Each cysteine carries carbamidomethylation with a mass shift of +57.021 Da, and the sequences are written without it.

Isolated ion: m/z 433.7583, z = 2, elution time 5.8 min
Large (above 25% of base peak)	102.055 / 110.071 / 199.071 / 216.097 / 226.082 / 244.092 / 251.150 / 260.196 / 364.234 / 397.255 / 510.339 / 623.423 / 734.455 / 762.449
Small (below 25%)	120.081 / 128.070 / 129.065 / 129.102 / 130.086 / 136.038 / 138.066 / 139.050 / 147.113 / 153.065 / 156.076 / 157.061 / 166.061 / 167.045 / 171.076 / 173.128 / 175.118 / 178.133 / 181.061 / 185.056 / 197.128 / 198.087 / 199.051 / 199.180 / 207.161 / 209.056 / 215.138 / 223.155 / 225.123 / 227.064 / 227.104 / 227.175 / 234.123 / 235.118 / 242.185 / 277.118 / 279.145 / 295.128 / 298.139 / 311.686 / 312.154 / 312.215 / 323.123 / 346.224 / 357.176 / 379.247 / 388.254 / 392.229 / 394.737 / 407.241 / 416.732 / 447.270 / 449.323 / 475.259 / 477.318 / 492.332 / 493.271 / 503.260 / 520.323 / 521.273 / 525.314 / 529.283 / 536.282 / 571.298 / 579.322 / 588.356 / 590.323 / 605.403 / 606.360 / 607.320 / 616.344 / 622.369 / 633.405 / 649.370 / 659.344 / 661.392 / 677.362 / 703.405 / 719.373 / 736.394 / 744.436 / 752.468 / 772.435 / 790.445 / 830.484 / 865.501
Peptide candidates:
1. NEILHLK - likely
2. NELLHLK - long shot
The I/L forms fit the peaks equally well.
Assigned peaks, assuming the first: 102.055 imm(E), 110.071 imm(H), 129.102 y1-H2O, 130.086 y1-NH3, 147.113 y1, 199.180 internal-IL-CO, 216.097 a2, 223.155 internal-LH-CO, 226.082 b2-H2O, 227.064 b2-NH3, 227.175 internal-IL, 242.185 y2-H2O, 244.092 b2, 251.150 internal-LH, 260.196 y2, 312.215 y5++, 357.176 b3, 364.234 internal-ILH, 379.247 y3-H2O, 397.255 y3, 477.318 internal-ILHL, 492.332 y4-H2O, 510.339 y4, 579.322 a5, 607.320 b5, 623.423 y5, 734.455 y6-H2O, 752.468 y6

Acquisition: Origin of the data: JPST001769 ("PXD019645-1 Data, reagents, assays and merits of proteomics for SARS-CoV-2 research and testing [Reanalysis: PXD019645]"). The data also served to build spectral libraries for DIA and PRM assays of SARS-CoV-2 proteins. Protein cleavage by trypsin. MS instrument: Orbitrap Fusion Lumos.